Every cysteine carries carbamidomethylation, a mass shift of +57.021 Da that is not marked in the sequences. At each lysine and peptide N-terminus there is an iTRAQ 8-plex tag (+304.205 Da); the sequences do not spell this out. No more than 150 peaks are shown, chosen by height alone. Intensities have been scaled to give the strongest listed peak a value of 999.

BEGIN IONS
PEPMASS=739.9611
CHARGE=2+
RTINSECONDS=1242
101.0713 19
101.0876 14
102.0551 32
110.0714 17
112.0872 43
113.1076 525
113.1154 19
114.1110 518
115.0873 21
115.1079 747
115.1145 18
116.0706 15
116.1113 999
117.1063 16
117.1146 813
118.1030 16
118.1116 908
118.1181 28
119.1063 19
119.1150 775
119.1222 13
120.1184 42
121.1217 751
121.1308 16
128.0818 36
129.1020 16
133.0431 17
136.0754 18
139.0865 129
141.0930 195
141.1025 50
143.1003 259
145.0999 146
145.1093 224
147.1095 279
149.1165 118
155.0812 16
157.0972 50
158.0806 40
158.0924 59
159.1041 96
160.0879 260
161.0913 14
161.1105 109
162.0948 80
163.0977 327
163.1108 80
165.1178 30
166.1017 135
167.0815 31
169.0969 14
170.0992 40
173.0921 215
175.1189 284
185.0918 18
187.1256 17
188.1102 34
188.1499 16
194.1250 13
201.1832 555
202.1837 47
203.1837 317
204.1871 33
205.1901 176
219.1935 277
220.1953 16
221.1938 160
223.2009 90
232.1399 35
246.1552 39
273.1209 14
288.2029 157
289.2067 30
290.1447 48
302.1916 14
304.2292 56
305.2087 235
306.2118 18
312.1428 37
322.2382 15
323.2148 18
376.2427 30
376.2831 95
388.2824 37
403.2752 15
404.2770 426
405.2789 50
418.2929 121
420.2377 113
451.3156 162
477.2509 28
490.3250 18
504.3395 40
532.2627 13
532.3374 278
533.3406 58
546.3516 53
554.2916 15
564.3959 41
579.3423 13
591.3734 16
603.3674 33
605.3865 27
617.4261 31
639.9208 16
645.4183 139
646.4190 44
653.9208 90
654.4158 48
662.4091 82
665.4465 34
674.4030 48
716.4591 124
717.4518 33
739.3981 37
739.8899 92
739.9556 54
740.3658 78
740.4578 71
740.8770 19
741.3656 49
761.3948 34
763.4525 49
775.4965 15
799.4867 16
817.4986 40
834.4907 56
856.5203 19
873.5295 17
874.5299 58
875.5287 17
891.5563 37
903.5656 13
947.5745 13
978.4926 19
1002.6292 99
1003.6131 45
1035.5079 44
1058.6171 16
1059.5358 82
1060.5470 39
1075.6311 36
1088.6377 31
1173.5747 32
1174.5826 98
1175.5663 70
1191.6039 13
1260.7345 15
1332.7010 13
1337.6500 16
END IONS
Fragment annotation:
| m/z | ion |
|---|---|
| 173.0921 | y2 |
| 605.3865 | y3 |
| 662.4091 | y4 |
| 763.4525 | y5 |
| 834.4907 | y6 |
| 947.5745 | y7 |
| 1075.6311 | y8 |
| 404.2770 | b1 |
| 532.3374 | b2 |
| 645.4183 | b3 |
| 716.4591 | b4 |
| 817.4986 | b5 |
| 874.5299 | b6 |
| 653.9208 | b7^2 |
| 155.0812 | y2-H2O |
| 1058.6171 | y8-NH3 |
| 799.4867 | b5-H2O |
| 856.5203 | b6-H2O |
| 376.2831 | a1 |
| 504.3395 | a2 |
| 617.4261 | a3 |
| 739.9556 | parent^2 |
| 591.3734 | int(TGK) |
| 101.0713 | imm. Q |
| 305.2087 | tag ion |
| 113.1076 | reporter |
| 113.1154 | reporter |
| 114.1110 | reporter |
| 115.1079 | reporter |
| 115.1145 | reporter |
| 116.1113 | reporter |
| 117.1063 | reporter |
| 117.1146 | reporter |
| 118.1030 | reporter |
| 118.1116 | reporter |
| 118.1181 | reporter |
| 119.1063 | reporter |
| 119.1150 | reporter |
| 119.1222 | reporter |
| 120.1184 | reporter |
| 121.1217 | reporter |
| 306.2118 | tag ion+i |
| 405.2789 | b1+i |
| 533.3406 | b2+i |
| 646.4190 | b3+i |
| 740.4578 | parent^2+i |
| 875.5287 | b6+i |
Plausible peptides: {"VQLATGKPG": 0.99}
Precursor mass error: -0.1 ppm
Backbone bonds with an ion: 7 of 8
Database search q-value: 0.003
Protein: Phycobilisome 7.8 kDa linker polypeptide, allophycocyanin-associated, core (apcC, B0JRU6)
Taxon: Microcystis aeruginosa
Specificity: one end was not made by the enzyme
Stretches of unproven order: P8-G9

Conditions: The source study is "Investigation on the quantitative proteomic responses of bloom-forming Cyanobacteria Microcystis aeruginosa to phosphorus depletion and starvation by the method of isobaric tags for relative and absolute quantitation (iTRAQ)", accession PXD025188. The sample was sourced from Microcystis aeruginosa. Cells ground in liquid nitrogen, TCA/acetone precipitation, SDT lysis, FASP trypsin digestion, 8-plex iTRAQ labelling, pooled, SCX fractionation into 15 fractions, C18 nanoLC-MS/MS (60 min) on Q Exactive, positive mode, top-10 HCD. Experimental condition: strain: FACHB-905; material: cells; medium: BG-11 with varied phosphorus; time: 7 days; mixed conditions: phosphorus 5.4 mg/L (2 replicates), 0.054 mg/L (3 replicates), 0 mg/L (3 replicates); fraction: SCX fraction 5. Digestion was done with trypsin. The spectra come from Q Exactive HF, and fragmentation was by HCD.